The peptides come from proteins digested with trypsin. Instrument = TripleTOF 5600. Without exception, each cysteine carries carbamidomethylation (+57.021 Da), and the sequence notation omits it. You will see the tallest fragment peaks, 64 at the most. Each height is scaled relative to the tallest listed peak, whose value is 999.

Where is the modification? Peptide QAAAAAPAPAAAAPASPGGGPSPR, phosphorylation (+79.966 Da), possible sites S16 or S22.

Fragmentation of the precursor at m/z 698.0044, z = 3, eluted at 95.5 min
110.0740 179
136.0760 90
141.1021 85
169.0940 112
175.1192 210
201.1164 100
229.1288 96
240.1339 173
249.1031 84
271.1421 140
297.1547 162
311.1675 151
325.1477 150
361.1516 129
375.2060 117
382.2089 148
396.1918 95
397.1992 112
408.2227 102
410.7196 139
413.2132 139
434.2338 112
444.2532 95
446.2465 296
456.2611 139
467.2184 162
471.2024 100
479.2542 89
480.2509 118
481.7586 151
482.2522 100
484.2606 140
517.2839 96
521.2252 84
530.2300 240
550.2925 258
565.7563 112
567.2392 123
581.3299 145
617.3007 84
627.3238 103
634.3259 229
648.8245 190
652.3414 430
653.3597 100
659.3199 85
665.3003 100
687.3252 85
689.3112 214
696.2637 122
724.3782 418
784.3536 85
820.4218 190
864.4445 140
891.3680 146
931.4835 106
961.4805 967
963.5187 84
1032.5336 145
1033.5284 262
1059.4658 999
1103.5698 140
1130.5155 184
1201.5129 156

y4 at 456.2611, y7 at 627.3238 and y8 at 724.3782 can be matched with the modification on S16, but not with it on S22. It is on S16, making the peptide QAAAAAPAPAAAAPAS[Phospho]PGGGPSPR.

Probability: 99%
Peak identities: 175.1192 y1; 240.1339 internal AAP; 271.1421 b3; 325.1477 b4-NH3; 382.2089 internal PAAAA; 396.1918 b5-NH3; 397.1992 y9-H3PO4++; 408.2227 internal PAPAA; 413.2132 b5; 456.2611 y4; 467.2184 b6-NH3; 484.2606 b6; 521.2252 y11-H2O++; 530.2300 y11++; 565.7563 y12++; 627.3238 y7; 634.3259 b8-H2O; 652.3414 b8; 724.3782 y8; 820.4218 b10; 864.4445 y10-H3PO4; 891.3680 y9; 961.4805 y11-H3PO4; 1032.5336 y12-H3PO4; 1033.5284 b13; 1059.4658 y11; 1103.5698 y13-H3PO4; 1130.5155 y12; 1201.5129 y13